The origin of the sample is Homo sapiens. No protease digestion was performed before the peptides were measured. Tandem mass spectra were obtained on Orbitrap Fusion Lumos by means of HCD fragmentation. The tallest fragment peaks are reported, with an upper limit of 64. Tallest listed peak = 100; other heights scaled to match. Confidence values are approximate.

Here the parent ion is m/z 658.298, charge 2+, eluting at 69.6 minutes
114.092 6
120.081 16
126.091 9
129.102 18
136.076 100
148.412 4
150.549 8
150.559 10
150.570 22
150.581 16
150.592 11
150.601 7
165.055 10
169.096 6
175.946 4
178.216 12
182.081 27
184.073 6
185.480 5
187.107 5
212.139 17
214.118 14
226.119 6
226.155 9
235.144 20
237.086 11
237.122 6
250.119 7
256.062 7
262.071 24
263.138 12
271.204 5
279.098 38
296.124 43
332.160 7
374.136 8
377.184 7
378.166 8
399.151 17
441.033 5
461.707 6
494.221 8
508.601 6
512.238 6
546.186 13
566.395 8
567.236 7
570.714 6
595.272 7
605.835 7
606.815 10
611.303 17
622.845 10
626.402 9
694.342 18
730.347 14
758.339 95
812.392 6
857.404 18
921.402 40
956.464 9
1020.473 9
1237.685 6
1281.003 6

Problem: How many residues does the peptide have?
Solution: Number of residues: 11.

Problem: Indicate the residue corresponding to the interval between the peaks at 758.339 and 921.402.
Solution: The observed gap, 163.063, agrees with the residue mass of tyrosine (Y), 163.063.

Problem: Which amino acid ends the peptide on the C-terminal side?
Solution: Y = tyrosine.

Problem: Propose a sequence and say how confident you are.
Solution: M(ox)PEGDLVYVNY [confident, 99%]

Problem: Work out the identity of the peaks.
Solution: Y immonium 136.076, b7+ 758.339, y2+ 296.124, b8+ 921.402, y2-NH3+ 279.098, y1+ 182.081, internal VY-CO 235.144, b7-CH4SO+ 694.342, b8-CH4SO+ 857.404, internal PEGDLV 611.303, internal PEGD 399.151, internal VN 214.118, a7+ 730.347, b5+ 546.186, internal VY 263.138, b9+ 1020.473, b3+ 374.136, y3-NH3+ 378.166, b6-CH4SO+ 595.272, y3-H2O+ 377.184, internal PEGDL 512.238

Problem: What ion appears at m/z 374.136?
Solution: Assignment for m/z 374.136: b3+, i.e. the first 3 residues (MPE), charge 1+.